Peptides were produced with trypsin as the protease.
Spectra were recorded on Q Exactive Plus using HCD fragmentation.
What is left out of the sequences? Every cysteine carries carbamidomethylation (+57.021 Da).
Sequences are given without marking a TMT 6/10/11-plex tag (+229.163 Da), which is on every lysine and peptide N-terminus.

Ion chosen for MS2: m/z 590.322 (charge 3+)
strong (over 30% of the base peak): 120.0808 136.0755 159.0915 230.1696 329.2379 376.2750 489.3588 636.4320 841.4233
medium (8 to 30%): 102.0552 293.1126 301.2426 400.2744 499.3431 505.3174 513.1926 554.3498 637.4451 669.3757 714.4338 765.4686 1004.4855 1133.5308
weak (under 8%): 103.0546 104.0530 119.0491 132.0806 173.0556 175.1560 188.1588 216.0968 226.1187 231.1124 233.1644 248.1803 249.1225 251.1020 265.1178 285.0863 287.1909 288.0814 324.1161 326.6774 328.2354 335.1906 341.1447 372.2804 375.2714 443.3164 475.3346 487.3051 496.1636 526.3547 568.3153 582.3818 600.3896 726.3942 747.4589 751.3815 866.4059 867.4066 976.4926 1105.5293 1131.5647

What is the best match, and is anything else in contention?
VPQDGDYEFLK (very strong)

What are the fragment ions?
376.2750 is y1+, 489.3588 is y2+, 636.4320 is y3+, 765.4686 is y4+, 329.2379 is b1+, 554.3498 is b3+, 669.3757 is b4+, 726.3942 is b5+, 841.4233 is b6+, 1004.4855 is b7+, 1133.5308 is b8+, 747.4589 is y4-H2O+, 301.2426 is a1+, 526.3547 is a3+, 976.4926 is a7+, 1105.5293 is a8+, 173.0556 is int. DG, 226.1187 is int. PQ, 265.1178 is int. YE-CO, 288.0814 is int. DGD, 293.1126 is int. YE, 341.1447 is int. PQD, 513.1926 is int. PQDGD, 102.0552 is Imm-E, 120.0808 is Imm-F, 136.0755 is Imm-Y, 230.1696 is intact tag

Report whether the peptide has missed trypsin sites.
There are none.

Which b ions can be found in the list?
b1, b3, b4, b5, b6, b7 and b8.

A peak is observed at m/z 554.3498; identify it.
The peak at m/z 554.3498 belongs to b3+, i.e. the first 3 residues (VPQ), charge 1+.

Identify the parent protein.
Serine/threonine-protein kinase 4 (STK4, Q5ZJK4), residues 426 to 436.